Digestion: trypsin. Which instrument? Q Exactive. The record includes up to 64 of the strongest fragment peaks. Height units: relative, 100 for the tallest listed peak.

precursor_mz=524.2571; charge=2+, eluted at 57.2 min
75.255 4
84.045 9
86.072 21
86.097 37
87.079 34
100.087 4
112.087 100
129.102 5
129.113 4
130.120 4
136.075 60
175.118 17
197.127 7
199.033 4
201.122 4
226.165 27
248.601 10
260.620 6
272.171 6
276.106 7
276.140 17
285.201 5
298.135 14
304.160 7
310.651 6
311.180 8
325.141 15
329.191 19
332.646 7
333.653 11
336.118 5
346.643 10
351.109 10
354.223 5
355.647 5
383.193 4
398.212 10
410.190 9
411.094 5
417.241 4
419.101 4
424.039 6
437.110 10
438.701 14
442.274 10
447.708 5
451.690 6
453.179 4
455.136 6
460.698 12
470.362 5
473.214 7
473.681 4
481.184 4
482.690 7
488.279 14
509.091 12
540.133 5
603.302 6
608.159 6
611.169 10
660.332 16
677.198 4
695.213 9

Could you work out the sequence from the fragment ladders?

The precursor has m/z 524.2571 and charge 2+, which gives a neutral mass of 1046.500 Da.

The y series is read from the C-terminus and starts from water plus a proton (19.018):
y1 175.118: +156.100 = R
y2 304.160: +129.042 = E
y3 417.241: +113.081 = L/I
y4 488.279: +71.038 = A
y5 603.302: +115.023 = D
y6 660.332: +57.030 = G
Difference between MH+ and the last y ion: 387.17 = an unresolved gap

Sequence with mass gaps: (387.17 Da)GDALER. I and L are not distinguished.

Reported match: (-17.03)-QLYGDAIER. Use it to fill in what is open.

The gap of 387.17 is (-17.03)-QLY, calculated 387.179.
The peptide's calculated mass is 1046.503 Da.

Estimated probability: 0.99
Marked peaks: 84.05 [a1]; 86.10 [immonium L/I]; 112.09 [immonium R-17]; 129.11 [immonium R]; 136.08 [immonium Y]; 175.12 [y1]; 197.13 [a2]; 304.16 [y2]; 336.12 [int. YGD]; 417.24 [y3]; 488.28 [y4]; 603.30 [y5]; 660.33 [y6]